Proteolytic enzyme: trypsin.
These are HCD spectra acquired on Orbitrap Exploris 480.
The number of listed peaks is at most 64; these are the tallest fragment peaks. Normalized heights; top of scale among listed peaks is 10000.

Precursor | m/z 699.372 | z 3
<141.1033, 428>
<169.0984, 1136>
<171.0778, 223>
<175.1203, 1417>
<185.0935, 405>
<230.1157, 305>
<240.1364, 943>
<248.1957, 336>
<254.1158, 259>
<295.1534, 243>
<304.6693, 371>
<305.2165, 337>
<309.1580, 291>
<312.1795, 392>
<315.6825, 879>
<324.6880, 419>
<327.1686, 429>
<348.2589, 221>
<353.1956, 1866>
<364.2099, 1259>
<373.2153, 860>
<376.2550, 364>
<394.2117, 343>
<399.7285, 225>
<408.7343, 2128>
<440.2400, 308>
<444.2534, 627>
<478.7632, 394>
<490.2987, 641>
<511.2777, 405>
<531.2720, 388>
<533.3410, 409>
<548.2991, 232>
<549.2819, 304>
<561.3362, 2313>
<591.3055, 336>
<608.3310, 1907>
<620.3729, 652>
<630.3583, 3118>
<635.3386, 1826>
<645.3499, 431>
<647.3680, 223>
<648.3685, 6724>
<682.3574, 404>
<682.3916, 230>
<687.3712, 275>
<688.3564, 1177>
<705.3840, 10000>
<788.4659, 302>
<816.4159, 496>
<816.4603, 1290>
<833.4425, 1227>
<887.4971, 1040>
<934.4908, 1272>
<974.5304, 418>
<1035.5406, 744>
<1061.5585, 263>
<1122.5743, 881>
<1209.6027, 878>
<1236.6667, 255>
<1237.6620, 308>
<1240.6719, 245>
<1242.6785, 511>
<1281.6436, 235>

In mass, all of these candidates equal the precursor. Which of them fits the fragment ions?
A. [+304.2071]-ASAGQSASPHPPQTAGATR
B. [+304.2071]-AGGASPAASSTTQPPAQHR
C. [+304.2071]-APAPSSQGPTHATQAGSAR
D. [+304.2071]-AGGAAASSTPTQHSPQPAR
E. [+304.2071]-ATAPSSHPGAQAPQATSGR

Answer: B ([+304.2071]-AGGASPAASSTTQPPAQHR). Match counts for b and y ions: 4 for A, 21 for B, 4 for C, 4 for D and 5 for E.

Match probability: 99%
Marked peaks:
175.12	y1 +R
312.18	y2 +H
440.24	y3 +Q
511.28	y4 +A
608.33	y5 +P
304.67	y5^2
705.38	y6 +P
353.20	y6^2
833.44	y7 +Q
934.49	y8 +T
1035.54	y9 +T
1122.57	y10 +S
1209.60	y11 +S
376.26	b1 +[+304.2071]-A
490.30	b3 +GG
561.34	b4 +A
648.37	b5 +S
816.46	b7 +PA
887.50	b8 +A
974.53	b9 +S
1061.56	b10 +S
295.15	y2-NH3
591.31	y5-NH3
688.36	y6-NH3
816.42	y7-NH3
630.36	b5-H2O
348.26	a1
533.34	a4
620.37	a5
788.47	a7
141.10	internal-PA-CO
169.10	internal-PA
185.09	internal-SP
230.12	internal-TQ
240.14	internal-PAA
309.16	internal-TQP-H2O
327.17	internal-TQP
394.21	internal-QPPA
531.27	internal-PPAQH
305.22	intact tag